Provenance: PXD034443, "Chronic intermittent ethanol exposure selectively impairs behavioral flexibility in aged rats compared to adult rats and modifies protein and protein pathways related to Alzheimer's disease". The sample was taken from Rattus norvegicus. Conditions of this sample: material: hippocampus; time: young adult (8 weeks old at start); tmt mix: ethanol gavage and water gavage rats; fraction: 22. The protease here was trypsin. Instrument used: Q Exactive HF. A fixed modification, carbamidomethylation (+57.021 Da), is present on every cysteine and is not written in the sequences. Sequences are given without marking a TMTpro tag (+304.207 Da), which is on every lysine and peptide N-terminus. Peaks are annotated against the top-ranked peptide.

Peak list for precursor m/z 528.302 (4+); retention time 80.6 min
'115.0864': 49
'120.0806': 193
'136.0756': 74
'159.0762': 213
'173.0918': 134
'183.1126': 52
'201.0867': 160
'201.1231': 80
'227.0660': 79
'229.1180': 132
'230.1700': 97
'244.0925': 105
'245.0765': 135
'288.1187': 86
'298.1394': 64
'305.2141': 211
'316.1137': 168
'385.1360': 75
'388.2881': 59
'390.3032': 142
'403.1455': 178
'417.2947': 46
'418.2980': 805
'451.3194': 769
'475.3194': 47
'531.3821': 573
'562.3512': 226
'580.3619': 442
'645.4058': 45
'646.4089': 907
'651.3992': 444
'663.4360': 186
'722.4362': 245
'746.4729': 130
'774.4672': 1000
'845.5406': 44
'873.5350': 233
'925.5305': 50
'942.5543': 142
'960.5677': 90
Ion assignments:
internal SA 159.0762
internal AE-CO 173.0918
internal AE 201.0867
internal LD-CO 201.1231
internal ED-H2O 227.0660
internal LD 229.1180
internal DQ 244.0925
internal ED 245.0765
internal SAE 288.1187
cleaved tag 305.2141
internal AED 316.1137
a1 390.3032
internal SAED 403.1455
b1 418.2980
y1 451.3194
b2 531.3821
y2-H2O 562.3512
y2 580.3619
b3 646.4089
y3 651.3992
y4 722.4362
a4 746.4729
b4 774.4672
a5 845.5406
b5 873.5350
b6-H2O 942.5543
b6 960.5677
ID: LLDQVSAEDLAAEK [99%]
Mods: only the fixed ones
Chemical formula: C80[13C]14H158N18[15N]4O31
Theoretical neutral mass: 2109.1814 Da
Explained intensity: 88%
Backbone bonds with an ion: 10 of 13
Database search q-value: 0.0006
Protein: Biliverdin reductase A (Blvra, P46844)
Precursor neutral mass: 2109.179 Da
Stretches of unproven order: A7-L10